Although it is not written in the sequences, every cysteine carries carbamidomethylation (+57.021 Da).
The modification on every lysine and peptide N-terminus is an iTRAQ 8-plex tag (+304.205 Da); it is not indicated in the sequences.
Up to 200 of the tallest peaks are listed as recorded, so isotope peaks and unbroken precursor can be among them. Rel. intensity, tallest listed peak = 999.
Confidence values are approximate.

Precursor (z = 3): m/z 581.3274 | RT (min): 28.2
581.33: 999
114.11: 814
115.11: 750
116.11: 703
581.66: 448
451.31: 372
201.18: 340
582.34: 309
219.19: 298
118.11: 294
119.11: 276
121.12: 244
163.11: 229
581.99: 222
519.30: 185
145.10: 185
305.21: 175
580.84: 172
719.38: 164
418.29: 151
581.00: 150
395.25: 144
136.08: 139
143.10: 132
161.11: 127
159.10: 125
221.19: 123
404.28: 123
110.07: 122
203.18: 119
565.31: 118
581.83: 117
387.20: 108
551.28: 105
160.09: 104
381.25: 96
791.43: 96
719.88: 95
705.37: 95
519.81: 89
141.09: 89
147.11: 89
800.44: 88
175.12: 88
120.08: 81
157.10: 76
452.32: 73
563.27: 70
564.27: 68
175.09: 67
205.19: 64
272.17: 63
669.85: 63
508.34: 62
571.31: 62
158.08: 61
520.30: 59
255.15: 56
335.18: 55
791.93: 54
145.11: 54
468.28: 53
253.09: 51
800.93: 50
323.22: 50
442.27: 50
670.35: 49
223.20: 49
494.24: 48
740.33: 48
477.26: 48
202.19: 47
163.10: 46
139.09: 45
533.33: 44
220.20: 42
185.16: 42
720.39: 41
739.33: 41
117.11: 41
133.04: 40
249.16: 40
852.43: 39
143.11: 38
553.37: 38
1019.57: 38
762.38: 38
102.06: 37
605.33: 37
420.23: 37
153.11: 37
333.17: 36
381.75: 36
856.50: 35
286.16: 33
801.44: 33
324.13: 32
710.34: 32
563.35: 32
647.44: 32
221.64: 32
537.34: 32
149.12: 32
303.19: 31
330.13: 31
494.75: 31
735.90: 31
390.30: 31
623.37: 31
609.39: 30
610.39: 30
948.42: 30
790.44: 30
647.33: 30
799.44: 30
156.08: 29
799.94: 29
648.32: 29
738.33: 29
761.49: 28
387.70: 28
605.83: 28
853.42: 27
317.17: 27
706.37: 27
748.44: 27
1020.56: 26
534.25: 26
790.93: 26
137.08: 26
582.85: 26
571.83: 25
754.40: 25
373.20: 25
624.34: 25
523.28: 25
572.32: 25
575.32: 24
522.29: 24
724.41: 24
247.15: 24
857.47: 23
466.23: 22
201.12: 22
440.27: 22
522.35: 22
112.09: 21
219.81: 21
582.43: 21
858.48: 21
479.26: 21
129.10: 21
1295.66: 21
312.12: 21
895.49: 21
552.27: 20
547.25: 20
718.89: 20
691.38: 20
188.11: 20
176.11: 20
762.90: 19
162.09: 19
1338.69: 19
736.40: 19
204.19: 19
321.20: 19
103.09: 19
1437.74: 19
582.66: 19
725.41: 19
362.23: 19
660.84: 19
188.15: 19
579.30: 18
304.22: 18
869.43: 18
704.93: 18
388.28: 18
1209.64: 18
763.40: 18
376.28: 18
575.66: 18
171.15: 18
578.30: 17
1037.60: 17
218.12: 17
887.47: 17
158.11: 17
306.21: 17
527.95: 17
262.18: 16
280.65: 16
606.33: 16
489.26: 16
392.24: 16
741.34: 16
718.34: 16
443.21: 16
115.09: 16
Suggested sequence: VEGDFEGKPR
Certainty: fairly confident
Chemical formula: C63[13C]14H124N20[15N]2O23
Mass error: -0.9 ppm
Explained intensity: 42%
Backbone bonds with an ion: 7 of 9
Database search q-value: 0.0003
Species: Penaeus vannamei
Precursor neutral mass: 1740.960 Da
Order not shown by the fragments: G3-D4, G7-K8
Fragment ions: 102.06 -> imm. E, 112.09 -> imm. R-NH3, 114.11 -> tag reporter, 115.11 -> tag reporter, 116.11 -> tag reporter, 117.11 -> tag reporter, 118.11 -> tag reporter, 119.11 -> tag reporter, 121.12 -> tag reporter, 175.12 -> y1, 255.15 -> y2-NH3, 272.17 -> y2, 376.28 -> a1, 381.25 -> y4++, 381.75 -> y4++ isotope, 404.28 -> b1, 519.30 -> y6++, 519.81 -> y6++ isotope, 520.30 -> y6++ 2nd isotope, 533.33 -> b2, 575.32 -> precursor-H2O+++, 575.66 -> precursor-H2O+++ isotope, 581.33 -> precursor+++, 581.66 -> precursor+++ isotope, 581.99 -> precursor+++ 2nd isotope, 605.33 -> y8++, 605.83 -> y8++ isotope, 606.33 -> y8++ 2nd isotope, 660.84 -> y9-H2O++, 669.85 -> y9++, 670.35 -> y9++ isotope, 705.37 -> b4, 706.37 -> b4 isotope, 735.90 -> b8++, 736.40 -> b8++ isotope, 761.49 -> y4, 852.43 -> b5, 1037.60 -> y6, 1209.64 -> y8, 1338.69 -> y9

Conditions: In terms of species, the sample is from Penaeus vannamei. Proteolysis: trypsin. Analysis was carried out on Q Exactive HF.